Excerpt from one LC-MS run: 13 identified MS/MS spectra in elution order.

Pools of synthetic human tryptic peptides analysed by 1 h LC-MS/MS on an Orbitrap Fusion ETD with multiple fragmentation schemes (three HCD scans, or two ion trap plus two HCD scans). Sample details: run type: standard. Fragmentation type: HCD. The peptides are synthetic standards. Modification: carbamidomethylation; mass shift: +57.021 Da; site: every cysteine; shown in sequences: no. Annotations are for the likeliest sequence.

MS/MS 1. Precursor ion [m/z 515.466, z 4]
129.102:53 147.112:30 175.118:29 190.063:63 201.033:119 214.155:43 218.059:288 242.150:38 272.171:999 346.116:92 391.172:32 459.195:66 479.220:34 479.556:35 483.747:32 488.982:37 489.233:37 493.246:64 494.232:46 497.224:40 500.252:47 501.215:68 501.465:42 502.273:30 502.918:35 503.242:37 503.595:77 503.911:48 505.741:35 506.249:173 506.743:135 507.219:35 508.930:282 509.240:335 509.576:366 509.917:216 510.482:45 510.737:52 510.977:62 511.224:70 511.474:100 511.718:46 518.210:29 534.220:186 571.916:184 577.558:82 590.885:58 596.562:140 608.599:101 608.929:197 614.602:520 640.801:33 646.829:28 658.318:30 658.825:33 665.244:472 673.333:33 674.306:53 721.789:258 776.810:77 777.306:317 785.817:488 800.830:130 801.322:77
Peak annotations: 175.118 = y1 +R, 272.171 = y2 +P, 800.830 = y13^2+, 534.220 = y13^3+, 571.916 = y14^3+ +L, 614.602 = y15^3+ +Q, 218.059 = b2 +GC, 346.116 = b3 +Q, 459.195 = b4 +L, 596.562 = b15^3+, 190.063 = a2
Sequence: GCQLPCQCRHGASCDPR (confidence 90%)
Bonds covered: 5 of 16

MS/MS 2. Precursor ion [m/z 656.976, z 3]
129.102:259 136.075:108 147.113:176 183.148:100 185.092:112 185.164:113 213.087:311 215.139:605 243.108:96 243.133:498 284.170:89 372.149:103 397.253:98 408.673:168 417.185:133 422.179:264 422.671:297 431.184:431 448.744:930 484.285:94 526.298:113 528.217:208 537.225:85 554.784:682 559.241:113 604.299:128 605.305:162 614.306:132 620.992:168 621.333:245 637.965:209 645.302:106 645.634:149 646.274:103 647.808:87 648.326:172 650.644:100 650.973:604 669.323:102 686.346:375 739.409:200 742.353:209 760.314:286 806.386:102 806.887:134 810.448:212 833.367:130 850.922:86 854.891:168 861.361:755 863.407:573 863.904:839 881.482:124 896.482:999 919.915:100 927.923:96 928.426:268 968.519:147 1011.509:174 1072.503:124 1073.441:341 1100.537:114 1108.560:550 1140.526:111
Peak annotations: 147.113 = y1 +K, 284.170 = y2 +H, 397.253 = y3 +I, 484.285 = y4 +S, 686.346 = y6 +SD, 896.482 = y8 +PL, 448.744 = y8^2+, 1011.509 = y9 +D, 1108.560 = y10 +P, 554.784 = y10^2+, 605.305 = y11^2+ +T, 559.241 = b5, 646.274 = b6 +S, 760.314 = b7 +N, 861.361 = b8 +T, 431.184 = b8^2+, 1073.441 = b10 +PD, 537.225 = b10^2+, 129.102 = y1-H2O, 669.323 = y6-NH3, 372.149 = b7-NH3^2+, 422.179 = b8-H2O^2+, 422.671 = b8-NH3^2+, 528.217 = b10-H2O^2+, 833.367 = a8, 650.973 = prec-H2O^3+, 185.092 = int(PD-CO), 213.087 = int(PD)
Sequence: GGRQCSNTPDPLSDSIHK (confidence 99%)
Bonds covered: 11 of 17

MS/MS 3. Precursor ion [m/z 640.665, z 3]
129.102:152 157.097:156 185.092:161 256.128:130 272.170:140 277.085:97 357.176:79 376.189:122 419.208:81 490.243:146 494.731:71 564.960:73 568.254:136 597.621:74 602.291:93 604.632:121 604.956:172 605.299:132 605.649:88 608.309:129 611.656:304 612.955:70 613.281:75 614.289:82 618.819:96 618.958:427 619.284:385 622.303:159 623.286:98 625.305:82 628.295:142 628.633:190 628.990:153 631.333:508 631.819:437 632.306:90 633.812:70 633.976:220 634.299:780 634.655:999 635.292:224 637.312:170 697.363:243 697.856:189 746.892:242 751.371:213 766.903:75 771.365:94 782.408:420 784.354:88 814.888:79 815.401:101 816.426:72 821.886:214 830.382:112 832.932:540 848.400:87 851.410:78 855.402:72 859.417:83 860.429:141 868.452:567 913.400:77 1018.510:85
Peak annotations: 697.363 = y12^2+, 746.892 = y13^2+ +V, 782.408 = y14^2+ +A, 832.932 = y15^2+ +T, 868.452 = y16^2+ +A, 611.656 = y17^3+ +P, 185.092 = b2 +SP, 256.128 = b3 +A, 357.176 = b4 +T, 129.102 = y1-H2O, 618.819 = b13-H2O^2+, 157.097 = a2
Sequence: SPATAVPRATNSTYLNEK (confidence 90%)
Bonds covered: 6 of 17

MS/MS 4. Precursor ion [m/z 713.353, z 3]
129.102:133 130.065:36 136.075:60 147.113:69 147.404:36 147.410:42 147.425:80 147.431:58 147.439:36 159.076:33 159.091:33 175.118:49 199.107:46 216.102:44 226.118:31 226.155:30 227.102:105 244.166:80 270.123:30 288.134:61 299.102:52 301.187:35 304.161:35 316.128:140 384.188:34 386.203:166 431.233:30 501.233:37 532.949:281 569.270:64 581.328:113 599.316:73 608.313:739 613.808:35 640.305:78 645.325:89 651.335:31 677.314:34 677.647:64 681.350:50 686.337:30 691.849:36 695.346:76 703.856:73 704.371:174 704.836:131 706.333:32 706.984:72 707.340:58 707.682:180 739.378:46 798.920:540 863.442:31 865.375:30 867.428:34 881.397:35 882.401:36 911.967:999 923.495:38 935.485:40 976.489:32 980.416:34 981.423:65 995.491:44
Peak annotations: 175.118 = y1 +R, 304.161 = y2 +E, 599.316 = y10^2+, 798.920 = y14^2+, 863.442 = y15^2+ +E, 911.967 = y16^2+ +P, 608.313 = y16^3+, 976.489 = y17^2+ +E, 316.128 = b2 +WE, 288.134 = a2, 707.682 = prec-NH3^3+, 159.091 = Imm-W
Sequence: WEPEPSSKPPREATLEER (confidence 90%)
Bonds covered: 7 of 17

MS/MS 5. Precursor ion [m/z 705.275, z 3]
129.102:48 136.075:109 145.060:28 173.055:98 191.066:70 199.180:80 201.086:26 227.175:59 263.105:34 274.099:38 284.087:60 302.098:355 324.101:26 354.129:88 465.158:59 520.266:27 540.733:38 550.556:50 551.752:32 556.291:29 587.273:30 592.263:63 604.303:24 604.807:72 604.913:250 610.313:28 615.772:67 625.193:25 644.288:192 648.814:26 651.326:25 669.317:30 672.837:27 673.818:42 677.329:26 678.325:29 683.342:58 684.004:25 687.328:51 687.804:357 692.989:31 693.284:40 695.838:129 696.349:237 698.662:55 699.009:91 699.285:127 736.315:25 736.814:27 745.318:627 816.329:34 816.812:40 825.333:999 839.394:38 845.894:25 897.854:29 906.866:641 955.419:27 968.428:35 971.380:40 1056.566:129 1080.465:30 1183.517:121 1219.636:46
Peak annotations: 520.266 = y4, 955.419 = y7 +CFQ, 551.752 = y8^2+ +F, 587.273 = y9^2+ +A, 615.772 = y10^2+ +G, 644.288 = y11^2+ +G, 687.804 = y12^2+ +S, 745.318 = y13^2+ +D, 825.333 = y14^2+ +C, 906.866 = y15^2+ +Y, 604.913 = y15^3+, 971.380 = y16^2+ +E, 173.055 = b2 +DG, 302.098 = b3 +E, 465.158 = b4 +Y, 625.193 = b5 +C, 736.315 = y13-H2O^2+, 736.814 = y13-NH3^2+, 816.329 = y14-H2O^2+, 816.812 = y14-NH3^2+, 897.854 = y15-H2O^2+, 284.087 = b3-H2O, 145.060 = a2, 274.099 = a3, 324.101 = int(YC), 136.075 = Imm-Y
Sequence: DGEYCDSGGAFCFQGKCR (confidence 99%)
Bonds covered: 11 of 17

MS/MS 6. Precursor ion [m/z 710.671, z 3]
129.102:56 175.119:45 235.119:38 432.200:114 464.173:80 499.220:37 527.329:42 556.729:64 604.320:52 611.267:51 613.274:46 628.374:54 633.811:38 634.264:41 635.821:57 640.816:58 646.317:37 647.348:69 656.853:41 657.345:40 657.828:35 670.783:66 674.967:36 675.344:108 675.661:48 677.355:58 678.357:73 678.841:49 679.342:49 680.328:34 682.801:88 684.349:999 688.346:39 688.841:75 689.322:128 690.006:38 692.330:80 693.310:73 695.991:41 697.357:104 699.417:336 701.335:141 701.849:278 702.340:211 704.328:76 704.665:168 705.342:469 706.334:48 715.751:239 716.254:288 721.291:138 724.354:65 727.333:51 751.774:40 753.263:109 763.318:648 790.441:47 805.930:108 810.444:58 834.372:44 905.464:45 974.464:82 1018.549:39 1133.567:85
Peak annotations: 175.119 = y1 +R, 677.355 = y6, 790.441 = y7 +I, 905.464 = y8 +D, 1018.549 = y9 +L, 1133.567 = y10 +D, 635.821 = y11^2+ +H, 684.349 = y12^2+ +P, 763.318 = b6, 499.220 = b8^2+ +PH, 556.729 = b9^2+ +D, 613.274 = b10^2+ +L, 670.783 = b11^2+ +D, 727.333 = b12^2+ +I, 675.344 = y12-H2O^2+, 704.665 = prec-H2O^3+
Sequence: PFRSCDPHDLDITSNTVR (confidence 90%)
Bonds covered: 8 of 17

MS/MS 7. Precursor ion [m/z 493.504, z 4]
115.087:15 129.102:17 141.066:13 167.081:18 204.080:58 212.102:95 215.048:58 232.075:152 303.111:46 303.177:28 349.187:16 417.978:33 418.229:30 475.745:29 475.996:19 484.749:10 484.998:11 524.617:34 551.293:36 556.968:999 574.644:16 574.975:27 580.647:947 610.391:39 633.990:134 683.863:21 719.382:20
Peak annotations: 303.177 = y2 +QR, 524.617 = y13^3+, 556.968 = y14^3+ +P, 417.978 = y14^4+, 580.647 = y15^3+ +A, 633.990 = y16^3+ +C, 475.745 = y16^4+, 232.075 = b2 +AC, 303.111 = b3 +A, 204.080 = a2, 212.102 = int(PN), 418.229 = y14^4+ iso1, 475.996 = y16^4+ iso1
Sequence: ACAPGERPNFLGIREQR (confidence 90%)
Bonds covered: 5 of 16

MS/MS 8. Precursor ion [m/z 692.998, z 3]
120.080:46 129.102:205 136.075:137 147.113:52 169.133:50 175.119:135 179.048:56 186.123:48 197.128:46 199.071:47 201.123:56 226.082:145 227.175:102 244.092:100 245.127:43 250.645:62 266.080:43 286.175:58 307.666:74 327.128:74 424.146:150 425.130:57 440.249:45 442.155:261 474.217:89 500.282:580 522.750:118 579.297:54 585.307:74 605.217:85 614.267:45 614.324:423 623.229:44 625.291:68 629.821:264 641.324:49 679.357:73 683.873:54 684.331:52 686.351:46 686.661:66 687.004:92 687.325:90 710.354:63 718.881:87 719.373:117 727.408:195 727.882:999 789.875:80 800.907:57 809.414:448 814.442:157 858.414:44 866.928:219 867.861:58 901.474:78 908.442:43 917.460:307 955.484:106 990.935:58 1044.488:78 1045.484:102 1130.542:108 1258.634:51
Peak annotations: 175.119 = y1 +R, 500.282 = y4 +PLD, 250.645 = y4^2+, 614.324 = y5 +N, 307.666 = y5^2+, 727.408 = y6 +L, 814.442 = y7 +S, 901.474 = y8 +S, 1130.542 = y10 +DN, 1258.634 = y11 +K, 629.821 = y11^2+, 679.357 = y12^2+ +V, 727.882 = y13^2+ +P, 809.414 = y14^2+ +Y, 866.928 = y15^2+ +D, 244.092 = b2 +EN, 623.229 = b5 +TDY, 718.881 = y13-H2O^2+, 719.373 = y13-NH3^2+, 800.907 = y14-NH3^2+, 858.414 = y15-NH3^2+, 908.442 = y16-H2O^2+, 226.082 = b2-H2O, 327.128 = b3-H2O, 442.155 = b4-H2O, 605.217 = b5-H2O, 687.325 = prec-NH3^3+, 169.133 = int(PV-CO), 197.128 = int(PV), 201.123 = int(SL), 440.249 = int(PVKD), 641.324 = int(PVKDNS), 136.075 = Imm-Y
Sequence: ENTDYPVKDNSSLNPLDR (confidence 99%)
Bonds covered: 13 of 17

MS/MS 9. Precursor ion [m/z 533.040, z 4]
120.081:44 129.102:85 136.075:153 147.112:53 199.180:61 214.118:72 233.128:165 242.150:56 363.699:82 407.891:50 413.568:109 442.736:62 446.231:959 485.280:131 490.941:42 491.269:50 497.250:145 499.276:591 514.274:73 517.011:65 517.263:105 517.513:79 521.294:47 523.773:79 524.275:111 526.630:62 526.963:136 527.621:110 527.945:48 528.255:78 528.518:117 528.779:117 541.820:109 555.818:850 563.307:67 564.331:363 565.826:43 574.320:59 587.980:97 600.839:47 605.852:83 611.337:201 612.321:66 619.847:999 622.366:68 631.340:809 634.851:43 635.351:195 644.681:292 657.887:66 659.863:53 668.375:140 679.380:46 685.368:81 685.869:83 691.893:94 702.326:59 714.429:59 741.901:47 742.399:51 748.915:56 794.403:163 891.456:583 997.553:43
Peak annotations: 147.112 = y1 +K, 574.320 = y5, 631.340 = y6 +G, 794.403 = y7 +Y, 891.456 = y8 +P, 446.231 = y8^2+, 442.736 = b7^2+, 997.553 = b8 +L, 499.276 = b8^2+, 555.818 = b9^2+ +L, 619.847 = b10^2+ +Q, 413.568 = b10^3+, 668.375 = b11^2+ +P, 129.102 = y1-H2O, 611.337 = b10-NH3^2+, 659.863 = b11-NH3^2+, 528.779 = prec-NH3^4+, 242.150 = int(LQ), 528.255 = int(VHQY), 136.075 = Imm-Y
Sequence: DKLVHQYLLQPYGQEGLK (confidence 90%)
Bonds covered: 8 of 17

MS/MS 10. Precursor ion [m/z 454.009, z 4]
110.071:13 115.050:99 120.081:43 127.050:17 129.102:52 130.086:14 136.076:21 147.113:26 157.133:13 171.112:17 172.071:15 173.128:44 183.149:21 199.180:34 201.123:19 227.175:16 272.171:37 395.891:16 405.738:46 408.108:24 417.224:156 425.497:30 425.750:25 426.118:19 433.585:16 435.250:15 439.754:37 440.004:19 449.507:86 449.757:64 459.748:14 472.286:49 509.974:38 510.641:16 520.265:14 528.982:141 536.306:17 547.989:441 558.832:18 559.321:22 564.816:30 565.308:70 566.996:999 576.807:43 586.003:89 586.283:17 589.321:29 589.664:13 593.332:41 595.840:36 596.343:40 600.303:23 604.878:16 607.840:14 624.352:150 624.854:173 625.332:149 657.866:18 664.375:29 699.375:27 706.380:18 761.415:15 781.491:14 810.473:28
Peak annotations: 272.171 = y2 +PR, 472.286 = y4 +SL, 781.491 = y7 +PIV, 604.878 = y11^2+, 509.974 = y13^3+ +YR, 528.982 = y14^3+ +G, 547.989 = y15^3+ +G, 566.996 = y16^3+ +G, 425.497 = y16^4+, 586.003 = y17^3+ +G, 439.754 = y17^4+, 115.050 = b2 +GG, 172.071 = b3 +G, 706.380 = b15-NH3^2+, 449.507 = prec-H2O^4+, 449.757 = prec-NH3^4+, 173.128 = int(SL-CO), 201.123 = int(SL), 136.076 = Imm-Y, 425.750 = y16^4+ iso1, 440.004 = y17^4+ iso1
Sequence: GGGGGYRSALRPIVSLPR (confidence 99%)
Bonds covered: 9 of 17

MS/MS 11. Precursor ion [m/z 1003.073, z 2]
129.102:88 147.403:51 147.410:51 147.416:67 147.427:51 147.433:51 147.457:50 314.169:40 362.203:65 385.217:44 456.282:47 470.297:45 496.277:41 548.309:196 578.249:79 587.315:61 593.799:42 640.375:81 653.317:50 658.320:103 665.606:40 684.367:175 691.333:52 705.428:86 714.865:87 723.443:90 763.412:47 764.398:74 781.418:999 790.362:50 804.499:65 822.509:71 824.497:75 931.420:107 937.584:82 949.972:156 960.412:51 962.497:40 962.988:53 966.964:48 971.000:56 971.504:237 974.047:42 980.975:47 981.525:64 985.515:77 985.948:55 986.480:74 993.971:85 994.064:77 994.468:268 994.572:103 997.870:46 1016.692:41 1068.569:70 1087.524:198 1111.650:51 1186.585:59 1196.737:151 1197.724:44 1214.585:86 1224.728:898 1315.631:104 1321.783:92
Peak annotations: 362.203 = y3 +SQK, 587.315 = y5 +PQ, 684.367 = y6 +P, 781.418 = y7 +P, 1068.569 = y10 +SSL, 640.375 = b5, 824.497 = b7 +AL, 937.584 = b8 +L, 1111.650 = b10 +SS, 1224.728 = b11 +L, 1321.783 = b12 +P, 129.102 = y1-H2O, 763.412 = y7-H2O, 764.398 = y7-NH3, 1196.737 = a11, 994.064 = prec-H2O^2+, 314.169 = int(LEA), 994.572 = prec-H2O^2+ iso1
Sequence: LRQLEALLSSLPPPQSQK (confidence 99%)
Bonds covered: 8 of 17

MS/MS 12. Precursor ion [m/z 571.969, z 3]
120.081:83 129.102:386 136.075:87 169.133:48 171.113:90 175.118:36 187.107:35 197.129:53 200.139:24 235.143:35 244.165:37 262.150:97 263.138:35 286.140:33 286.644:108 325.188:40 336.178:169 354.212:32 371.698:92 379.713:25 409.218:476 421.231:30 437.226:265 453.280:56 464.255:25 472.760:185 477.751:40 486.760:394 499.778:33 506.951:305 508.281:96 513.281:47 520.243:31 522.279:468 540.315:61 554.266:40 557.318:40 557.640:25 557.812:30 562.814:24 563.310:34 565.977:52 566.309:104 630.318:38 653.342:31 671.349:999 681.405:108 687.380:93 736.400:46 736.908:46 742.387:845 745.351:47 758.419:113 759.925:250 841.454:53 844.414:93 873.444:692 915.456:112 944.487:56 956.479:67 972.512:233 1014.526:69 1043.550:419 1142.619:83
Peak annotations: 175.118 = y1 +R, 262.150 = y2 +S, 409.218 = y3 +F, 286.644 = y4^2+ +Y, 671.349 = y5 +V, 336.178 = y5^2+, 742.387 = y6 +A, 371.698 = y6^2+, 841.454 = y7 +V, 421.231 = y7^2+, 956.479 = y8 +D, 354.212 = b4, 453.280 = b5 +V, 540.315 = b6 +S, 687.380 = b7 +F, 758.419 = b8 +A, 379.713 = b8^2+, 873.444 = b9 +D, 437.226 = b9^2+, 972.512 = b10 +V, 486.760 = b10^2+, 1043.550 = b11 +A, 522.279 = b11^2+, 1142.619 = b12 +V, 653.342 = b13^2+ +Y, 554.266 = y4-H2O, 477.751 = b10-H2O^2+, 171.113 = int(AV), 187.107 = int(VS), 235.143 = int(VY-CO), 263.138 = int(VY), 286.140 = int(ADV), 325.188 = int(PGAV), 120.081 = Imm-F, 136.075 = Imm-Y
Sequence: KPGAVSFADVAVYFSR (confidence 99%)
Bonds covered: 12 of 15

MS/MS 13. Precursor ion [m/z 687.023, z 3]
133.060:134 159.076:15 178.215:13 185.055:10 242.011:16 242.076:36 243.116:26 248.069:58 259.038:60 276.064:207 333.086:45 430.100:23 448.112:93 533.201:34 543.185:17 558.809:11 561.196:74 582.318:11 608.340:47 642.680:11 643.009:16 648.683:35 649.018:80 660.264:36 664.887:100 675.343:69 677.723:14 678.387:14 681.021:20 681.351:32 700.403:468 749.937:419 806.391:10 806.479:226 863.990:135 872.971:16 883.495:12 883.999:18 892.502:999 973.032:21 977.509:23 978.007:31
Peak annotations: 558.809 = y9^2+, 608.340 = y10^2+ +V, 664.887 = y11^2+ +I, 700.403 = y12^2+ +A, 749.937 = y13^2+ +V, 806.479 = y14^2+ +L, 863.990 = y15^2+ +D, 892.502 = y16^2+ +G, 648.683 = y17^3+ +C, 276.064 = b2 +DC, 333.086 = b3 +G, 448.112 = b4 +D, 561.196 = b5 +L, 660.264 = b6 +V, 883.495 = y16-H2O^2+, 430.100 = b4-H2O, 543.185 = b5-H2O, 248.069 = a2, 533.201 = a5, 681.021 = prec-H2O^3+, 681.351 = prec-NH3^3+, 649.018 = y17^3+ iso1, 883.999 = y16-H2O^2+ iso1
Sequence: DCGDLVAIVTQLEQVSRR (confidence 90%)
Bonds covered: 9 of 17